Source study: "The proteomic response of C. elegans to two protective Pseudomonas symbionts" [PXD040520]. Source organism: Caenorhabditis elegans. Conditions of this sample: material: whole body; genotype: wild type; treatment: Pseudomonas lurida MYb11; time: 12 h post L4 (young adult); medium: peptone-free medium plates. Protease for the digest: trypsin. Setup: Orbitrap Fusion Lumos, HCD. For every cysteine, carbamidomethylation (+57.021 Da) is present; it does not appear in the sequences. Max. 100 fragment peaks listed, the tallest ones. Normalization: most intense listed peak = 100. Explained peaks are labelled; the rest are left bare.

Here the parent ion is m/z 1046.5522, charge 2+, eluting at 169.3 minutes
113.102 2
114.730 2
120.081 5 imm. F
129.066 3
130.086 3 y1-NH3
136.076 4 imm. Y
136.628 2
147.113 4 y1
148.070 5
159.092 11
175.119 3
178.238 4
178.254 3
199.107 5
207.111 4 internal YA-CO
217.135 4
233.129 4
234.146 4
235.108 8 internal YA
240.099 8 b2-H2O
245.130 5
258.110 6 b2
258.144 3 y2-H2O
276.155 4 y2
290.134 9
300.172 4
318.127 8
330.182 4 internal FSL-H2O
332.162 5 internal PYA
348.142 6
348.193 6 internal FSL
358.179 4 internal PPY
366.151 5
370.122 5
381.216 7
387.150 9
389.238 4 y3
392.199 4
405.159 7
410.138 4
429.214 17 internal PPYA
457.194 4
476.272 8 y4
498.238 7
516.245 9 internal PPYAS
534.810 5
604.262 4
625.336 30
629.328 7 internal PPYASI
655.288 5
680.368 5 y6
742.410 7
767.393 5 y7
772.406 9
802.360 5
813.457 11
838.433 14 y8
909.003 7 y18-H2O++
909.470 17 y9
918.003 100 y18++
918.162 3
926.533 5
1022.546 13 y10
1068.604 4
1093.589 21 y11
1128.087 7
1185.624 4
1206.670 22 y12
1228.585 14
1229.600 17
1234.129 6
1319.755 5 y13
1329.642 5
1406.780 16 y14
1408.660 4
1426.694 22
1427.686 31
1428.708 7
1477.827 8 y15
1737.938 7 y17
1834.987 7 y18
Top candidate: EQPPYASILALAASGFSLEK
Confidence: firm
Calculated mass: 2091.0888 Da
Bond coverage: 16 of 19
Taxon: Caenorhabditis elegans
Measured neutral mass: 2091.090 Da
Residues the ladder does not order: E1-Q2, P4-Y5, G15-F16